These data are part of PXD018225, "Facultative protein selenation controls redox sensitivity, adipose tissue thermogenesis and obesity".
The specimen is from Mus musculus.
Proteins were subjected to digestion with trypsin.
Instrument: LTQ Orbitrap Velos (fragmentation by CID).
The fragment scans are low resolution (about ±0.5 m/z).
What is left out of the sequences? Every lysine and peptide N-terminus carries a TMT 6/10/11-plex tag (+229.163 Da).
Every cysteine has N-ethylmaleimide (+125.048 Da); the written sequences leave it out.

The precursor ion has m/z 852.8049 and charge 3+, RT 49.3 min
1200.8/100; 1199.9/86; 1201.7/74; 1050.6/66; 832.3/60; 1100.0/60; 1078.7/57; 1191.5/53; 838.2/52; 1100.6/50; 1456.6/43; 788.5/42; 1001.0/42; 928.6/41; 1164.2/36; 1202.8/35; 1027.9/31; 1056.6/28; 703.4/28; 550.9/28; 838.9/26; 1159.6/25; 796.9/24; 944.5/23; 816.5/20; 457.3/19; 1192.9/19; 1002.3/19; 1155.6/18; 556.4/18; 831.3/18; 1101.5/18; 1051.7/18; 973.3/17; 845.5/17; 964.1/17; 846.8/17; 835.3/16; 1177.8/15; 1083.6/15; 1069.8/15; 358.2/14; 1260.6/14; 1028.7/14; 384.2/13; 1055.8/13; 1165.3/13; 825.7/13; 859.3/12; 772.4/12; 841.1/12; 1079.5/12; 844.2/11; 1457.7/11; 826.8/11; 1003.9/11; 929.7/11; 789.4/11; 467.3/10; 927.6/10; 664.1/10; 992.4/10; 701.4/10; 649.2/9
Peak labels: 358.2 (b1), 457.3 (b2), 550.9 (b7++), 556.4 (b3), 701.4 (y6), 703.4 (b4), 772.4 (y7), 788.5 (a5), 816.5 (b5), 846.8 (prec-H2O+++), 859.3 (y8), 927.6 (y16++), 928.6 (b14++), 944.5 (b6), 964.1 (b15++), 973.3 (y9), 1001.0 (y17++), 1027.9 (b16++), 1050.6 (y18++), 1078.7 (b17++), 1083.6 (b7-NH3), 1100.0 (y19++), 1100.6 (b7), 1101.5 (b7 isotope), 1159.6 (y10), 1191.5 (b19++), 1260.6 (y11), 1456.6 (y13), 1457.7 (y13 isotope)
Best hit: QVVFLQRPVTWNSAAQTPER
How sure: 0.99
Modifications: only the fixed ones
Formula: C112[13C]4H183N32[15N]O32
Calculated monoisotopic mass: 2555.3811 Da
Precursor error: +4.6 ppm
Explained intensity: 49%
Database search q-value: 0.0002
Protein's organism: Mus musculus
Residues the ladder does not order: P8-V9, P18-E19